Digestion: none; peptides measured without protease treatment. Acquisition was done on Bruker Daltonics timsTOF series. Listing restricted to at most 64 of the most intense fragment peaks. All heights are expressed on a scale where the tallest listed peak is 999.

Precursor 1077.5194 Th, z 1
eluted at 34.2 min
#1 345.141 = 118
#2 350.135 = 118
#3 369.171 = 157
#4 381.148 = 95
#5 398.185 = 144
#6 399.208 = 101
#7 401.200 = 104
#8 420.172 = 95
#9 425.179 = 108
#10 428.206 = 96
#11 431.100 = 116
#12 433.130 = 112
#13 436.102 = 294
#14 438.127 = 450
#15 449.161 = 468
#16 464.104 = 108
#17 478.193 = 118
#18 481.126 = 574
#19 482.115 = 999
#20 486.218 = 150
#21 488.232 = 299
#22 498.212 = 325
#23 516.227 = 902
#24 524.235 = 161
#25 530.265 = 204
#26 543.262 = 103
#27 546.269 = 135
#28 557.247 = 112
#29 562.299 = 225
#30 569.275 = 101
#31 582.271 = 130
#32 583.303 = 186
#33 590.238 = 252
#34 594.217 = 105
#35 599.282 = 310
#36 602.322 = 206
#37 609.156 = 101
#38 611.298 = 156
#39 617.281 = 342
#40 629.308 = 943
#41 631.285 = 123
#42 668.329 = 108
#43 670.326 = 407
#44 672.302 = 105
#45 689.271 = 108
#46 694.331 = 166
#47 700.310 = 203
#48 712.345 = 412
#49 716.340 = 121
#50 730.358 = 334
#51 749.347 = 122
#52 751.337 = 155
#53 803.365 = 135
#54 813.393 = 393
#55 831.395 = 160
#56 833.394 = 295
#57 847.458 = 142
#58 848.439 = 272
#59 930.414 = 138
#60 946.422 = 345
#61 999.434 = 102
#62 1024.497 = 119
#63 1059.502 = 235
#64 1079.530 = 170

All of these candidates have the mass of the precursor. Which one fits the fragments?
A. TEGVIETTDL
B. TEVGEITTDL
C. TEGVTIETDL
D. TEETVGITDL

The answer is TEVGEITTDL, option B.

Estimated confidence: 99%
Matched peaks: int. GEIT 401.200, a5 488.232, b5-H2O 498.212, b5 516.227, y5 562.299, b6-H2O 611.298, b6 629.308, b7-H2O 712.345, b7 730.358, b8-H2O 813.393, b8 831.395, y8 847.458, b9 946.422, p-H2O 1059.502